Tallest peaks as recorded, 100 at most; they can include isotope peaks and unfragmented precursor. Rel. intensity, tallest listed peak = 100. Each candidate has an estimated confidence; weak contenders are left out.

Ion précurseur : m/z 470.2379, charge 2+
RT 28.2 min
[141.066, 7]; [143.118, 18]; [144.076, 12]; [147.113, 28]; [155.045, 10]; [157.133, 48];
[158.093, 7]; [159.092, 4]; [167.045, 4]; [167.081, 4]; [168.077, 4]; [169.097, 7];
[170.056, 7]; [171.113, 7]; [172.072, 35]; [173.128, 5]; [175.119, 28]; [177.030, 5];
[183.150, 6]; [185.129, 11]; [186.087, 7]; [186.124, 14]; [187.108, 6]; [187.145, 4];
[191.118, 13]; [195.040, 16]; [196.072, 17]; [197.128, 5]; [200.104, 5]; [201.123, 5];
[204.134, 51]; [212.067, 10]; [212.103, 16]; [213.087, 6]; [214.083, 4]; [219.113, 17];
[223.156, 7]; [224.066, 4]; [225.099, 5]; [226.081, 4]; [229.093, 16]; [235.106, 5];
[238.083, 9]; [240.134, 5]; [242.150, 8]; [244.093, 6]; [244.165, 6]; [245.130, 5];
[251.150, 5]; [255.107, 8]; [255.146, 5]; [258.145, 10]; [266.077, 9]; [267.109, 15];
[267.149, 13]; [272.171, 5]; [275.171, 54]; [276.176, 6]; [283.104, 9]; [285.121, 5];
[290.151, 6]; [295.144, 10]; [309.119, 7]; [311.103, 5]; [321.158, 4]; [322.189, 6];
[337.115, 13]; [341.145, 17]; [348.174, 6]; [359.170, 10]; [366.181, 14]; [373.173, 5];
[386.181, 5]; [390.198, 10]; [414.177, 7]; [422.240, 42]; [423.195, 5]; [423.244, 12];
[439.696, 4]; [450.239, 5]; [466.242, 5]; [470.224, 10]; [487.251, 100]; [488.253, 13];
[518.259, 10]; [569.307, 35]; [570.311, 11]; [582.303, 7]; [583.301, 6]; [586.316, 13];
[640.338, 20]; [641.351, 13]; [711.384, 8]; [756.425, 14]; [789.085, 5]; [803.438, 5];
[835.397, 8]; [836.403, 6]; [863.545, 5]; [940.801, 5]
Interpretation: NGGAAFFAGK
Confidence: 99%
Alternative assignments: none
Modifications: none
Elemental formula: C43H62N12O12
Explained intensity: 34%
Bonds covered: 7 of 9
Organism: Madurella mycetomatis
Specificity: one end was not made by the enzyme
Order not shown by the fragments: N1-G2
Annotated peaks: 144.076 -> a2; 147.113 -> y1; 155.045 -> b2-17; 172.072 -> b2; 186.087 -> int(GGA); 186.124 -> y2-18; 187.108 -> y2-17; 200.104 -> int(GAA); 204.134 -> y2; 212.067 -> b3-17; 229.093 -> b3; 258.145 -> y3-17; 275.171 -> y3; 276.176 -> y3 13C; 283.104 -> b4-17; 290.151 -> int(AAF); 366.181 -> int(AFF); 422.240 -> y4; 423.244 -> y4 13C; 569.307 -> y5; 570.311 -> y5 13C; 711.384 -> y7

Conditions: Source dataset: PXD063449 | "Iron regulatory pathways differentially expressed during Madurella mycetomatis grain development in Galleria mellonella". The sample was prepared from Madurella mycetomatis. Sample conditions: strain: MM55; material: mycelia; treatment: iron limitation; time: 7 days; medium: iron-deplete yeast nitrogen base with glucose and glutamine, pH 6.5; extract: SDS lysate, FASP tryptic digest. Protease used: trypsin. Setup: Q Exactive, HCD.